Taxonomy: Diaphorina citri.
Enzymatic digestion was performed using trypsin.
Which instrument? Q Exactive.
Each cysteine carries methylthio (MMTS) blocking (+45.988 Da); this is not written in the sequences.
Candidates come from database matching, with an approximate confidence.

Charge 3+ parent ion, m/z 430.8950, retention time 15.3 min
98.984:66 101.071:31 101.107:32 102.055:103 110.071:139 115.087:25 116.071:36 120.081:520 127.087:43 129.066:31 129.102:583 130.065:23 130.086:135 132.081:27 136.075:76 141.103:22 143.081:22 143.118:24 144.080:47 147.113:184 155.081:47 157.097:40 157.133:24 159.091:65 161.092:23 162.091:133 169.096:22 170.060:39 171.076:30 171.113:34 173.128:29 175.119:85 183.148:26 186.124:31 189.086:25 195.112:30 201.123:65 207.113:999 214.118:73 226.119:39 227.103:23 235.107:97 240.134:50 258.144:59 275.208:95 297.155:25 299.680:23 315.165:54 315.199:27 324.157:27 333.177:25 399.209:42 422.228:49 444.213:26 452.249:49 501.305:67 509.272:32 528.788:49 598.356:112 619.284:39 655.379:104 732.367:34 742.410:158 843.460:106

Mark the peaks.
mz,ion
147.113,y1 +K
275.208,y2 +K
501.305,y4 +PE
598.356,y5 +P
299.680,y5++
655.379,y6 +G
742.410,y7 +S
843.460,y8 +T
422.228,y8++
528.788,y11++ +GGV
235.107,b2 +SF
129.102,y1-H2O
130.086,y1-NH3
207.113,a2
127.087,internal GP-CO
155.081,internal GP
157.097,internal GV
161.092,internal TS-CO
171.076,internal TS-H2O
173.128,internal VT-CO
189.086,internal TS
195.112,internal PP
201.123,internal VT
214.118,internal GGV
227.103,internal PE
240.134,internal EK-H2O
258.144,internal EK
315.165,internal GGVT
324.157,internal PPE
452.249,internal PPEK
101.107,imm. K
102.055,imm. E
120.081,imm. F

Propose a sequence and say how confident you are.
SFGGVTSGPPEKK
P(correct): 0.99